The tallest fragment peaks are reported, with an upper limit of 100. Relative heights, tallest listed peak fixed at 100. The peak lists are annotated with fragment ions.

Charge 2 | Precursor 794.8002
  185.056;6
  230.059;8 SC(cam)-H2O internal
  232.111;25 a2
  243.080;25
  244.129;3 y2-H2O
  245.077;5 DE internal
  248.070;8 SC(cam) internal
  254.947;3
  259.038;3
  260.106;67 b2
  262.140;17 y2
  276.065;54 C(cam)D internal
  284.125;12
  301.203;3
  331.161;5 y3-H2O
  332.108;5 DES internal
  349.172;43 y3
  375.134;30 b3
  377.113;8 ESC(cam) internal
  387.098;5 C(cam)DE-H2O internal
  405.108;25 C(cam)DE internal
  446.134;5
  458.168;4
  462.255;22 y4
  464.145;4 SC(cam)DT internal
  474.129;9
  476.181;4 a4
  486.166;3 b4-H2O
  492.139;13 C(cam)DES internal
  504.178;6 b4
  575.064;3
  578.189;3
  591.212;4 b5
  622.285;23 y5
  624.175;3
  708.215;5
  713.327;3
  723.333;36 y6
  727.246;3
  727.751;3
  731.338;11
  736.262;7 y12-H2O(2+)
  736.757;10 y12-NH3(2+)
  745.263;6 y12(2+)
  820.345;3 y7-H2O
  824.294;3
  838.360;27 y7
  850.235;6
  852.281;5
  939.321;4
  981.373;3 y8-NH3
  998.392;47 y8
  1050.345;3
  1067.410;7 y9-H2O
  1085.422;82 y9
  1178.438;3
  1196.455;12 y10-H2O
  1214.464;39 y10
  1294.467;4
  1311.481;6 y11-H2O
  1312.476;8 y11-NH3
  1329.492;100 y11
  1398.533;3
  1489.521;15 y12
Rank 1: VC(cam)DESC(cam)DTC(cam)LSDK
Reliability: 99%
Formula: C59H97N17O28S3 | Monoisotopic mass: 1587.5851 Da | Precursor error: +0.5 ppm | Explained intensity: 85% | Cleavages seen: 11 of 12 | Species: Entamoeba histolytica | Residues the ladder does not order: D12-K13

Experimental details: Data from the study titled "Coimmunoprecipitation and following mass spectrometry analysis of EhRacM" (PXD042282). Origin (species): Entamoeba histolytica HM-1:IMSS. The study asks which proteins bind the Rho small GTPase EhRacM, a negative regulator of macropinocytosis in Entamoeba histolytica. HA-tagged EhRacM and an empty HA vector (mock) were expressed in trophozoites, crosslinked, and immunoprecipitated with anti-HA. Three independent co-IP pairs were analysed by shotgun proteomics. The sample: strain: HM-1:IMSS; material: trophozoites; genotype: empty vector (pEhEx-HA mock); treatment: DSP crosslinking; medium: BIS medium; extract: anti-HA co-immunoprecipitation eluate. The sample was digested using trypsin. Acquisition instrument: Orbitrap Fusion Lumos.